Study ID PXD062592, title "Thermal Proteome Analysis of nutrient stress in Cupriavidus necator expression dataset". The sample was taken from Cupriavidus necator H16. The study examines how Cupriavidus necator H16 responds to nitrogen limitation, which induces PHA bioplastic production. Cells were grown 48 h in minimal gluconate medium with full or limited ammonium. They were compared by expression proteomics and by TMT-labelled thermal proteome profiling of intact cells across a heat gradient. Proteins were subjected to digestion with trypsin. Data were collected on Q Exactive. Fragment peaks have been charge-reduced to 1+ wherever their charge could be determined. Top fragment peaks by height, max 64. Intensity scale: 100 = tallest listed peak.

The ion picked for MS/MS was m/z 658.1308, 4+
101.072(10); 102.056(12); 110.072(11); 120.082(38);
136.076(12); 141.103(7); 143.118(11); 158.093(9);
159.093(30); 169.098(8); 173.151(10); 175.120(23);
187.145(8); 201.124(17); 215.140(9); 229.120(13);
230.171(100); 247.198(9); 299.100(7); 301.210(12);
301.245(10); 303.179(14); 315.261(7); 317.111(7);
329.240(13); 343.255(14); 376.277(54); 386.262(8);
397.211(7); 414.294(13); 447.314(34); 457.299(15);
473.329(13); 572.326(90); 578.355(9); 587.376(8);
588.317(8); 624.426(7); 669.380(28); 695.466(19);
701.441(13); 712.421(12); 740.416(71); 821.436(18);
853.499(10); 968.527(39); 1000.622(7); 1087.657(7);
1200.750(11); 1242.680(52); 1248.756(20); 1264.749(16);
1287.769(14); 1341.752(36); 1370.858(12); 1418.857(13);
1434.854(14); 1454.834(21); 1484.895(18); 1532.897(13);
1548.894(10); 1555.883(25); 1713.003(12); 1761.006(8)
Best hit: [TMT6plex]-VQDPAIDLNGIK[TMT6plex]QGQM[Oxidation]AK[TMT6plex] - 0.99
Modifications: a TMT 6/10/11-plex tag on the N-terminus, a TMT 6/10/11-plex tag on K12, oxidation on M16 and a TMT 6/10/11-plex tag on K18
Formula: C106[13C]12H200N27[15N]3O34S
Error: +2.4 ppm
Bond coverage: 12 of 17
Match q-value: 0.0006
Stretches of unproven order: G10-I11, K12-M16
Ion assignments: Imm-Q 101.072 | whole tag 230.171 | a1 301.245 | b1 329.240 | y1 376.277 | internal DPAI 397.211 | y2 447.314 | b2 457.299 | b3 572.326 | b4 669.380 | a5 712.421 | b5 740.416 | b6 853.499 | b7 968.527 | y7-CH4SO 1200.750 | y7 1264.749 | y9-CH4SO 1370.858 | y9 1434.854 | y10-CH4SO 1484.895 | y10 1548.894 | y12-CH4SO 1713.003